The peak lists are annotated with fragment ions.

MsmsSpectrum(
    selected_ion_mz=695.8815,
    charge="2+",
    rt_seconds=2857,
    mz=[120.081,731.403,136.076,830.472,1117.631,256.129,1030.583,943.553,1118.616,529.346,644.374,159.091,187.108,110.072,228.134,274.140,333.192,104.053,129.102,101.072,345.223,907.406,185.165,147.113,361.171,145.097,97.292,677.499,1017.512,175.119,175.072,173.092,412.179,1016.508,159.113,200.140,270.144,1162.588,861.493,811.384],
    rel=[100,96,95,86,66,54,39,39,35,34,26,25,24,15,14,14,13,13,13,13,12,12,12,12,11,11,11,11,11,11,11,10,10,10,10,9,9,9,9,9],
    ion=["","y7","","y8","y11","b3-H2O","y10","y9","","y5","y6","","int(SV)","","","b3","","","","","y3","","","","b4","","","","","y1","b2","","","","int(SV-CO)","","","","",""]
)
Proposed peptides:
* SSVSSLVSDAIVAR (99%)
Calculated monoisotopic mass: 1389.7464 Da; Mass error: +1.5 ppm; Explained intensity: 52%; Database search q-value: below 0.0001; Protein match: DUF2336 domain-containing protein (CCNA_02720, A0A0H3CBC6); Position in protein: 124-137; Taxon: Caulobacter vibrioides; Measured neutral mass: 1389.748 Da; Stretches of unproven order: A10-I11, V12-A13

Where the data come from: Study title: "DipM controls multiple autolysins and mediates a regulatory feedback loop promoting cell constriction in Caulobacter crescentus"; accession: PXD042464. Origin (species): Caulobacter vibrioides. Proteolysis was carried out with trypsin. Instrument: Q Exactive Plus; fragmentation: HCD.